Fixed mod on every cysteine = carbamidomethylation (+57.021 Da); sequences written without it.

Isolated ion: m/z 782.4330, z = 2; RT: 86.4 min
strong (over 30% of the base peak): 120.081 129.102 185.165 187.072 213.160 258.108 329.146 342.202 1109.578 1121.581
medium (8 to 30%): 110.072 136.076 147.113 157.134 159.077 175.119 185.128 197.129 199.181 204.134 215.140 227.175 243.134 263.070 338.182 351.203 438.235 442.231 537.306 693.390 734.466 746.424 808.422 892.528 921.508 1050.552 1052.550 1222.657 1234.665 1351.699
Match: VLELGCGTGLLLYR (confident)
Modifications: only the fixed ones
Elemental formula: C70H118N18O20S
Precursor error: +1.5 ppm
Share of listed intensity explained: 35%
Backbone bonds with an ion: 8 of 13
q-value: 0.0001
Neutral mass: 1562.851 Da
Peak annotations: 175.119 y1 | 338.182 y2 | 734.466 y6 | 892.528 y8 | 1052.550 y9 | 1109.578 y10 | 1222.657 y11 | 1351.699 y12 | 213.160 b2 | 342.202 b3 | 185.165 a2 | 136.076 immonium Y
Probably mixed in: DAAAIAEIDGVVSFGK [z=2] - 147.113 y1 | 187.072 b2 | 204.134 y2 | 258.108 b3 | 329.146 b4 | 351.203 y3 | 438.235 y4 | 442.231 b5 | 537.306 y5 | 693.390 y7 | 808.422 y8 | 921.508 y9 | 1050.552 y10 | 1121.581 y11 | 1234.665 y12

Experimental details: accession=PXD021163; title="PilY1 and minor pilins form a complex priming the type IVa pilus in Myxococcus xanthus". Origin (species): Myxococcus xanthus DK 1622. Recorded for this sample: strain: DK1622 derivative. Proteins were proteolysed with trypsin. The spectra were recorded on Q Exactive.